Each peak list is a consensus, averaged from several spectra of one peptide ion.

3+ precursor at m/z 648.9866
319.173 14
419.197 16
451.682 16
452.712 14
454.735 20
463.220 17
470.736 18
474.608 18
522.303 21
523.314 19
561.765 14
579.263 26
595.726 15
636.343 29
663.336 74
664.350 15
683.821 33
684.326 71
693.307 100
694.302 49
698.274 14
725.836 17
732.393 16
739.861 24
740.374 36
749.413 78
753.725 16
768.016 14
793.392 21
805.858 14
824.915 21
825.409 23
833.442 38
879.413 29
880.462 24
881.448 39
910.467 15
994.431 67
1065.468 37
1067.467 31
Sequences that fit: {"SIHALNLMADSVNC[Carbamidomethyl]LMR": "almost certain"}
Modified residues: carbamidomethylation on C14 | Formula: C80H137N25O25S3 | Cleavages seen: 8 of 16 | Order not shown by the fragments: S1-L5, S11-V12, C14-R17
Labelled peaks: 522.30 = b5 | 579.26 = y4 | 636.34 = b6 | 683.82 = b13 2+ | 693.31 = y5 | 694.30 = y5 iso1 | 732.39 = b7-NH3 | 749.41 = b7 | 879.41 = y7 | 880.46 = b8 | 994.43 = y8 | 1065.47 = y9

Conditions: Organism: Zea mays. Precursor fragmentation: CID.